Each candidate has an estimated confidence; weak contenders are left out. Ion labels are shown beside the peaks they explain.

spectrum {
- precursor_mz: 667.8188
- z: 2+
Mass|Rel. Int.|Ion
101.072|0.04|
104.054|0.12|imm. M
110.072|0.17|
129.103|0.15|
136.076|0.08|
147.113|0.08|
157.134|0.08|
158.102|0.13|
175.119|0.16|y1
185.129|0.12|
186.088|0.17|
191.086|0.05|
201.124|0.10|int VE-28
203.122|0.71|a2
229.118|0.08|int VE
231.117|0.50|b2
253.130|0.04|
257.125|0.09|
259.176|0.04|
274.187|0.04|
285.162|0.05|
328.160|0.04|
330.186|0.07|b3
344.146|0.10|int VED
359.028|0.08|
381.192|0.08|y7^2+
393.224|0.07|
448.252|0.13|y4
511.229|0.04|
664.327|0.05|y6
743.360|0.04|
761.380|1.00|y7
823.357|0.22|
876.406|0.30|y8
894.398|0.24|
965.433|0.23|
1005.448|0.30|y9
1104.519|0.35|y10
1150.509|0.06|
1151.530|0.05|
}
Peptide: MVVEDPTDTTAR
Probability correct: 99%
Modified residues: none | Chemical formula: C54H91N15O22S | Bond coverage: 7 of 11 | From protein: Probable DNA ligase (lig, A0ABY3ZCL1) | Location: 334-345

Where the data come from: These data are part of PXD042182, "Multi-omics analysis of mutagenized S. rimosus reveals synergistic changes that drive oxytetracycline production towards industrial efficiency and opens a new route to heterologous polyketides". The sample comes from Streptomyces rimosus subsp. rimosus. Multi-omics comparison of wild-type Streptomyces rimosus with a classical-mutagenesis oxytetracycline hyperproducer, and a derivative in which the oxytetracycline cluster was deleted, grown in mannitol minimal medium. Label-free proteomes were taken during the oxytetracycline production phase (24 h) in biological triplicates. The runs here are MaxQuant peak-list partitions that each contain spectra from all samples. Conditions of this sample: material: cells. Digestion protease: trypsin. Spectrometer: Q Exactive HF. Fragment peaks have been charge-reduced to 1+ wherever their charge could be determined.